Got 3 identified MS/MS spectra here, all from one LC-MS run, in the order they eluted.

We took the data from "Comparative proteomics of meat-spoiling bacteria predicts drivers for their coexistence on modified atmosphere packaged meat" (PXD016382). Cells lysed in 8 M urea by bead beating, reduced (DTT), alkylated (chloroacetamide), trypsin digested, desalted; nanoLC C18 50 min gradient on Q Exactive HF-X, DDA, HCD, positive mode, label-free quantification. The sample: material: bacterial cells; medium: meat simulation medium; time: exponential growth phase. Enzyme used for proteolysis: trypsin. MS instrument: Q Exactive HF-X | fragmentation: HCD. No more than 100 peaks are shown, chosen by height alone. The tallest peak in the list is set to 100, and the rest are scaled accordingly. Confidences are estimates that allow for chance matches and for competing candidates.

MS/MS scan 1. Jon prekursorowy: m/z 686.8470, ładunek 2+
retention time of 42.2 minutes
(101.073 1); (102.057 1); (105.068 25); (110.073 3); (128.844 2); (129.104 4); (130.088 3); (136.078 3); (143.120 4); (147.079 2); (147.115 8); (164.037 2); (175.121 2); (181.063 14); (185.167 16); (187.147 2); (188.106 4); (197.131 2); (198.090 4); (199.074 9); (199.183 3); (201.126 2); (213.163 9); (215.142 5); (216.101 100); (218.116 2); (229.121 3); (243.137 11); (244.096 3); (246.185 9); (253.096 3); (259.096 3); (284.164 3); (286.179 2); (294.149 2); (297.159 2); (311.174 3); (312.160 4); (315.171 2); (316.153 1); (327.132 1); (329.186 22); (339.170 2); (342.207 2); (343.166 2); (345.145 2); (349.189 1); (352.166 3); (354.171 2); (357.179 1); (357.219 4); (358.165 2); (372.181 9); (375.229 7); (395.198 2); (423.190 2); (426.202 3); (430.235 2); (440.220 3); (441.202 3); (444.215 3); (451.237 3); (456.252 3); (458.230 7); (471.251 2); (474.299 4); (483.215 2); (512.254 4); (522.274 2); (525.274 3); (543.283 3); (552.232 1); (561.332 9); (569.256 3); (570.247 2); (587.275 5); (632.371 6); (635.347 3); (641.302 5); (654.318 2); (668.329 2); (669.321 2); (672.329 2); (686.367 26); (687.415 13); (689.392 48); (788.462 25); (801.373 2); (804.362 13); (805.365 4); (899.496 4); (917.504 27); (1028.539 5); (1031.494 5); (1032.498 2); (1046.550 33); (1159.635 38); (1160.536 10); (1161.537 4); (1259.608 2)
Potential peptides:
#1 IVENIYEYSSR | 0.90
Formula: C61H93N15O21
Fragment matches: 185.167 [a2]; 804.362 [y6]; 1160.536 [y9]; 213.163 [b2]; 641.302 [y5]; 1031.494 [y8]; 512.254 [y4]; 1161.537 [y9 13C]; 805.365 [y6 13C]; 456.252 [b4]; 136.078 [imm. Y]; 175.121 [y1]; 342.207 [b3]; 1032.498 [y8 13C]; 1259.608 [y10]; 102.057 [imm. E]; 349.189 [y3]

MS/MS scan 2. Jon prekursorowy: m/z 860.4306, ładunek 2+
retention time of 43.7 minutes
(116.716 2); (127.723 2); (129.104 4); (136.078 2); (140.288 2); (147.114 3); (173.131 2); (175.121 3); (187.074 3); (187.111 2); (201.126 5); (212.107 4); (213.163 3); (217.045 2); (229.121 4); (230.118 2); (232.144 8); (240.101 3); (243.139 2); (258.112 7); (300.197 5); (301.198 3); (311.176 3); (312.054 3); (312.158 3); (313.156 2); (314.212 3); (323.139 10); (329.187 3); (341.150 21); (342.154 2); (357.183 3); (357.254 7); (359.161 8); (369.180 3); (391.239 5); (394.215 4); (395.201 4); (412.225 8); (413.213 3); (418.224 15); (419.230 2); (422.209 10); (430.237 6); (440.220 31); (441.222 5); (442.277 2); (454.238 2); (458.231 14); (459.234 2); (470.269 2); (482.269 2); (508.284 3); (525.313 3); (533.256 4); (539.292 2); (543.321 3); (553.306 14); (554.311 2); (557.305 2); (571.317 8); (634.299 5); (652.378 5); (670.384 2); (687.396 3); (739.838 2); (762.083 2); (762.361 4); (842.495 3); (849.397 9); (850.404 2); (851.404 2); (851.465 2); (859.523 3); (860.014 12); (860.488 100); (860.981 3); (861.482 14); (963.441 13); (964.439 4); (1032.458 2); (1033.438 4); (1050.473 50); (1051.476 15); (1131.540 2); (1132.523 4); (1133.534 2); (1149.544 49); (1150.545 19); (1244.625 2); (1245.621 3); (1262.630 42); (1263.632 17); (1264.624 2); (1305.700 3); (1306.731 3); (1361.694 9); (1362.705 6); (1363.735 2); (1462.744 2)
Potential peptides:
#1 EGATVIVSNSQTDWGR | 0.99
Formula: C72H114N22O27
Fragment matches: 1050.473 [y9]; 1149.544 [y10]; 1262.630 [y11]; 440.220 [b5-H2O]; 341.150 [b4-H2O]; 1150.545 [y10 13C]; 1263.632 [y11 13C]; 1051.476 [y9 13C]; 418.224 [y3]; 458.231 [b5]; 553.306 [b6-H2O]; 963.441 [y8]; 1361.694 [y12]; 849.397 [y7]; 232.144 [y2]; 359.161 [b4]; 571.317 [b6]; 258.112 [b3]; 430.237 [a5]; 1362.705 [y12 13C]; 441.222 [b5-H2O 13C]; 652.378 [b7-H2O]; 201.126 [internal TV]; 300.197 [internal IVS]; 634.299 [y5]; 1033.438 [y9-NH3]; 1132.523 [y10-NH3]; 964.439 [y8 13C]; 533.256 [y4]; 762.361 [y6]; 175.121 [y1]; 329.187 [internal GATV]; 240.101 [b3-H2O]; 213.163 [internal VI]; 543.321 [a6]; 187.074 [b2]; 314.212 [internal TVI]; 1264.624 [y11 13C2]; 1032.458 [y9-H2O]; 670.384 [b7]; 230.118 [a3]; 187.111 [internal VS]; 173.131 [internal TV-CO]; 554.311 [b6-H2O 13C]; 1462.744 [y13]; 419.230 [y3 13C]; 850.404 [y7 13C]; 851.404 [y7 13C2]; 1131.540 [y10-H2O]; 1133.534 [y10-NH3 13C]; 459.234 [b5 13C]; 1244.625 [y11-H2O]; 342.154 [b4-H2O 13C]

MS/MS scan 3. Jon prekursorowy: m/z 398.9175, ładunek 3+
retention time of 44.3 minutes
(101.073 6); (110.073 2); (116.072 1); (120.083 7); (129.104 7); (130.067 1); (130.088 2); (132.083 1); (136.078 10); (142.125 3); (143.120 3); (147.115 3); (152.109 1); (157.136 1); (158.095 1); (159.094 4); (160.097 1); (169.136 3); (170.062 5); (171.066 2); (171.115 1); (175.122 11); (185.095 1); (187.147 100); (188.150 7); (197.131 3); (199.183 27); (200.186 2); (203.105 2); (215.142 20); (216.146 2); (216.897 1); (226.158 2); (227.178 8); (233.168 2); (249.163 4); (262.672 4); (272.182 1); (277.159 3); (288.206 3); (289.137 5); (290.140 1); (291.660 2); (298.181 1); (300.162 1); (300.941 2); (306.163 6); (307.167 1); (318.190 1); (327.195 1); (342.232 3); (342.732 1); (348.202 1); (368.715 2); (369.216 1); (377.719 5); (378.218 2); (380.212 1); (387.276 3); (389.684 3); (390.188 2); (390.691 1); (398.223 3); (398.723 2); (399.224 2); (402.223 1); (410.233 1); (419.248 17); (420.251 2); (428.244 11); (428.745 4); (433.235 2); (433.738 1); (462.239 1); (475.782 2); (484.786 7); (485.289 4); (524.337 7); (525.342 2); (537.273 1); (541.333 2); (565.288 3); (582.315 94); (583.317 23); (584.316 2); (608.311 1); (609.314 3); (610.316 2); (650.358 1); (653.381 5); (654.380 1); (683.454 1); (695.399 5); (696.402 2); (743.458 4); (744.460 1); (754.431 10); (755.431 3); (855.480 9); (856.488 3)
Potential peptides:
#1 LLLTTEHVLR | 0.99
Formula: C54H95N15O15
Fragment matches: 199.183 [a2]; 428.244 [y7++]; 175.122 [y1]; 754.431 [y6]; 855.480 [y7]; 227.178 [b2]; 524.337 [y4]; 484.786 [y8++]; 377.719 [y6++]; 653.381 [y5]; 428.745 [y7++ 13C]; 485.289 [y8++ 13C]; 262.672 [y4++]; 387.276 [y3]; 755.431 [y6 13C]; 856.488 [y7 13C]; 288.206 [y2]; 475.782 [y8-H2O++]; 200.186 [a2 13C]; 110.073 [imm. H]; 378.218 [y6++ 13C]; 525.342 [y4 13C]; 368.715 [y6-H2O++]; 541.333 [y9++]; 654.380 [y5 13C]; 327.195 [y5++]; 318.190 [y5-H2O++]; 369.216 [y6-H2O++ 13C]; 158.095 [y1-NH3]